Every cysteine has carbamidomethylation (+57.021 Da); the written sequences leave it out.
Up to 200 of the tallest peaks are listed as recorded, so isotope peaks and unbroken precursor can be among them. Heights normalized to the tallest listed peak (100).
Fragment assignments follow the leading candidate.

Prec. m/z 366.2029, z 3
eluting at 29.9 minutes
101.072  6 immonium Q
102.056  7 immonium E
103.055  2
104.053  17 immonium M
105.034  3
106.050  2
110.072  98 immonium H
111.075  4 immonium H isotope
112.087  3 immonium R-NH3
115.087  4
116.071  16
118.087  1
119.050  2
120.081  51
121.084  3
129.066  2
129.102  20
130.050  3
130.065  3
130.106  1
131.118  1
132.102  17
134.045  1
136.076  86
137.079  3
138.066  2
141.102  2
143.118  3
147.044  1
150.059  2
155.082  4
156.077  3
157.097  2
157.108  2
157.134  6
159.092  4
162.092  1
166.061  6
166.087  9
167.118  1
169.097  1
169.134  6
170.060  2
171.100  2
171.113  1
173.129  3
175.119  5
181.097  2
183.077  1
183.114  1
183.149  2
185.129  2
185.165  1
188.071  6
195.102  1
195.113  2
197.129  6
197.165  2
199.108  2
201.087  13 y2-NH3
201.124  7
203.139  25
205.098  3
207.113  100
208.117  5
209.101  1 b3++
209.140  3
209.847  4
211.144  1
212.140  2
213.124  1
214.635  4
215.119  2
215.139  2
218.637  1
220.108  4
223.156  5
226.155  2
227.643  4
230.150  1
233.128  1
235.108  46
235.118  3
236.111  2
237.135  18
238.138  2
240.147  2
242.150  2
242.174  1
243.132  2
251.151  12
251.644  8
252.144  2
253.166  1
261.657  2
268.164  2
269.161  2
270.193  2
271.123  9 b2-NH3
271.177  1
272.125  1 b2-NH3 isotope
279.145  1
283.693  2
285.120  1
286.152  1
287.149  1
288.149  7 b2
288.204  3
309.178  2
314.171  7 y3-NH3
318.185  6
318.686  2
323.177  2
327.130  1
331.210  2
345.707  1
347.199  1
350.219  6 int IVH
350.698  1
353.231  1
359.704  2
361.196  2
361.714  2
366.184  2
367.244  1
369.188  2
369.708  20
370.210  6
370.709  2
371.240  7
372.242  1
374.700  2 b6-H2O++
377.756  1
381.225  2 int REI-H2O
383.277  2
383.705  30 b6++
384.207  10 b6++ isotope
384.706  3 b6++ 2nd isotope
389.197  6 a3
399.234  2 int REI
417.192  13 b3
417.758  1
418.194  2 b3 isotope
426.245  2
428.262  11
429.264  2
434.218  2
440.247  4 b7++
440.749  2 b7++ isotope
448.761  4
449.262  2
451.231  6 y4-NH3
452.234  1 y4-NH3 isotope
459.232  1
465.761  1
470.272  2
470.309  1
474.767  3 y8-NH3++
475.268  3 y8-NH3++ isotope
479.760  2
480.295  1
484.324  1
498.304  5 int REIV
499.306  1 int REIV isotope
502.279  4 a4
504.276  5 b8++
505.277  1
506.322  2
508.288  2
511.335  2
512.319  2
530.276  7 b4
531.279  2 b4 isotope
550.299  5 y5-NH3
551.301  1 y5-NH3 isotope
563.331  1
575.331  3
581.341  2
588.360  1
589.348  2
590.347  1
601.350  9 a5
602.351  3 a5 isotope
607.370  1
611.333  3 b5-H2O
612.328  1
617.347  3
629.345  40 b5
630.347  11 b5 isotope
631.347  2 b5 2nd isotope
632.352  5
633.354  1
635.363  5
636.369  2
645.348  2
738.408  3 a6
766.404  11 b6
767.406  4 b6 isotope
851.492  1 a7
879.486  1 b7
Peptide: MREIVHIQA (prob. 0.50); alternatively MREIVHLQA (prob. 0.50)

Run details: The biological material was derived from Macrostomum lignano. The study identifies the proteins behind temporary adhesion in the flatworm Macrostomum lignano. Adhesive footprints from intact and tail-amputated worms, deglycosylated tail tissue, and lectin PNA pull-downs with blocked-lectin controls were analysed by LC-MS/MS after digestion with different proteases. Recorded for this sample: strain: DV1; material: tail tissue; extract: deglycosylated. Enzyme: Lys-N. Mass spectrometer: Q Exactive. Fragmentation method: HCD.